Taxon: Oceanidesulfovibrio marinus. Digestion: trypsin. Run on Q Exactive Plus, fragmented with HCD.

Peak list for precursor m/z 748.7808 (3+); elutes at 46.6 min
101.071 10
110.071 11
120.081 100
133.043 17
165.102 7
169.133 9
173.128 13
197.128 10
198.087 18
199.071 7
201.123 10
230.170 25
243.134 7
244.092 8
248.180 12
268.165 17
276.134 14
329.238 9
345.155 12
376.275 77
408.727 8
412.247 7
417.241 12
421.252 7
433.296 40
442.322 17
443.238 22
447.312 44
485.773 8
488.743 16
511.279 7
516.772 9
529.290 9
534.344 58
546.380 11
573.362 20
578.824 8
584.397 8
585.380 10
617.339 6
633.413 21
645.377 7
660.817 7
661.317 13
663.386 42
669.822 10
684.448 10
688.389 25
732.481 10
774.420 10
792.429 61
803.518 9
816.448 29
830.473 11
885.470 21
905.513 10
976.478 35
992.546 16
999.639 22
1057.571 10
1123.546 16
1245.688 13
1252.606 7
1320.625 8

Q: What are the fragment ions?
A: y1+ 376.275; y2+ 433.296; cleaved tag 230.170; y8+ 999.639; y4+ 633.413; internal VAP 268.165; b11+ 1245.688; y3+ 546.380; b9-H2O+ 1057.571; y5+ 732.481; y10++ 585.380; y6+ 803.518; b4+ 584.397

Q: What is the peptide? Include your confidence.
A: (tmt)-GVVVSSTESVAPVAVSLGK(tmt)
Certainty: very high

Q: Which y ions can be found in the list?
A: y1, y2, y3, y4, y5, y6, y8 and y10.

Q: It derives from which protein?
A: Indolepyruvate ferredoxin oxidoreductase (DQK91_13380, A0A6P1ZF46), residues 90 to 108.

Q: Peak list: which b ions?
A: b4 and b11.

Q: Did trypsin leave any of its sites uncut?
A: No.